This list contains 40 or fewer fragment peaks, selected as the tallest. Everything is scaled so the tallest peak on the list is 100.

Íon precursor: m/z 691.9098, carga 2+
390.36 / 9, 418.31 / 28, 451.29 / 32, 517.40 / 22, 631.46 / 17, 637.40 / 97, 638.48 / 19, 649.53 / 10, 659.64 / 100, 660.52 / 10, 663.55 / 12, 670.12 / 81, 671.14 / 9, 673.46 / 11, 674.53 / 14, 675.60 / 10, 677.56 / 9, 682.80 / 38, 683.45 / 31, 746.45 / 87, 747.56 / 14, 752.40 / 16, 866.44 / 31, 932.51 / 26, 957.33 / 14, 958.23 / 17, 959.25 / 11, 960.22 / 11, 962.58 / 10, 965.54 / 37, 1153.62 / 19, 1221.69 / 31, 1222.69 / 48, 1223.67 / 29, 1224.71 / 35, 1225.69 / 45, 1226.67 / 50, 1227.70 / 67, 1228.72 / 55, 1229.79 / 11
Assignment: [+304.2071]-LVNN[+0.9840]GEK[+304.2071] - 0.99
Modifications: a TMTpro tag on the N-terminus, deamidation on N4 and a TMTpro tag on K7; Precursor error: -0.9 ppm; Explained intensity: 39%; Bond coverage: 5 of 6; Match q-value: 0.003; From protein: Splicing factor 3B subunit 3 (SF3B3, Q15393); Residues: 930-936; Order not shown by the fragments: G5-E6
What each peak is: 390.36 a1; 418.31 b1; 451.29 y1; 517.40 b2; 631.46 b3; 637.40 y3; 638.48 y3 13C; 682.80 prec-H2O++; 746.45 b4; 747.56 b4 13C; 752.40 y4; 866.44 y5; 932.51 b6; 965.54 y6

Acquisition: Organism(s): Homo sapiens. Sample conditions: material: retina (macular punch inferior to fovea); mixed in multiplex: post-mortem interval 12 h and 18 h, 7 donors; fraction: high pH fraction 26% acetonitrile. Peptides were generated by digestion with trypsin. Measured on Orbitrap Eclipse (CID). MS2 resolution: low (0.5 m/z tolerance).